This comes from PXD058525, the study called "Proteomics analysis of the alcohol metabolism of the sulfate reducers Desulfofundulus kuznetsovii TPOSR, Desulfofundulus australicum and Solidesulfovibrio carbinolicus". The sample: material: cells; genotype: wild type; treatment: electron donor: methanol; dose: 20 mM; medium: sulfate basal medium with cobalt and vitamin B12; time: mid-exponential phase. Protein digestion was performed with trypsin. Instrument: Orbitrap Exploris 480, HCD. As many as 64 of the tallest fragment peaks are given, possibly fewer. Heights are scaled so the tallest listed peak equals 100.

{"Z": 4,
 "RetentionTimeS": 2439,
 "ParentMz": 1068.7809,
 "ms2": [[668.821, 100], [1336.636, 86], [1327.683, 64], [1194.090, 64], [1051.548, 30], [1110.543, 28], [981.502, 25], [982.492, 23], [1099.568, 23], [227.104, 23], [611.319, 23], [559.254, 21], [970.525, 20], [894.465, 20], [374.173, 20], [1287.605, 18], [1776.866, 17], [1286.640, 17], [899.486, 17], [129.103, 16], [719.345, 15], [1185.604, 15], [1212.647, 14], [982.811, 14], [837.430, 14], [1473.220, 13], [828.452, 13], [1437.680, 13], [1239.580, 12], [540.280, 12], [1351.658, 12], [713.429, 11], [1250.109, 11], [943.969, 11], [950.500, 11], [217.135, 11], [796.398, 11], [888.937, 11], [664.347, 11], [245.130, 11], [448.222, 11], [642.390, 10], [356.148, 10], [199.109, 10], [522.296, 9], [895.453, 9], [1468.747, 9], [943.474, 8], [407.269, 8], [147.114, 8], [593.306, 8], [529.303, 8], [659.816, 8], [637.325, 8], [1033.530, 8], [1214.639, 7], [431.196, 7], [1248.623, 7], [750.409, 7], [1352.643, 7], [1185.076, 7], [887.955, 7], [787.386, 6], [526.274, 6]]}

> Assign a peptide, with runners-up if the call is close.
LKSAELADAAELDPFEGQPAENKAPELTPEESGSLDDFLK (99%)

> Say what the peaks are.
147.114 (y1), 407.269 (y3), 522.296 (y4), 637.325 (y5), 750.409 (y6), 837.430 (y7), 894.465 (y8), 981.502 (y9), 1110.543 (y10), 1239.580 (y11), 1336.636 (y12), 668.821 (y12²⁺), 1437.680 (y13), 719.345 (y13²⁺), 1776.866 (y16), 888.937 (y16²⁺), 1194.090 (y22²⁺), 796.398 (y22³⁺), 1286.640 (y24²⁺), 1473.220 (y27²⁺), 982.492 (y27³⁺), 529.303 (b5), 642.390 (b6), 713.429 (b7), 828.452 (b8), 899.486 (b9), 970.525 (b10), 1099.568 (b11), 1212.647 (b12), 1327.683 (b13), 664.347 (b13²⁺), 943.474 (b18²⁺), 1248.623 (b24²⁺), 1468.747 (b28²⁺), 129.103 (y1-H2O), 659.816 (y12-H2O²⁺), 1185.076 (y22-H2O²⁺), 199.109 (int TP), 217.135 (int PF-CO), 227.104 (int PE), 245.130 (int PF), 356.148 (int PEE), 374.173 (int PFE), 431.196 (int PFEG), 540.280 (int PAENK), 559.254 (int PFEGQ), 611.319 (int PAENKA), 943.969 (b18²⁺ isotope)

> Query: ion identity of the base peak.
m/z 668.821 is labelled y12²⁺, which refers to the last 12 residues (PEESGSLDDFLK), charge 2+.

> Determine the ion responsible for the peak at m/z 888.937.
It is y16²⁺ at m/z 888.937: the last 16 residues (PELTPEESGSLDDFLK), charge 2+.

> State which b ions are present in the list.
b5, b6, b7, b8, b9, b10, b11, b12, b13, b18, b24 and b28.

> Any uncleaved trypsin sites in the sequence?
Count: 2. Location: after K2 and K23.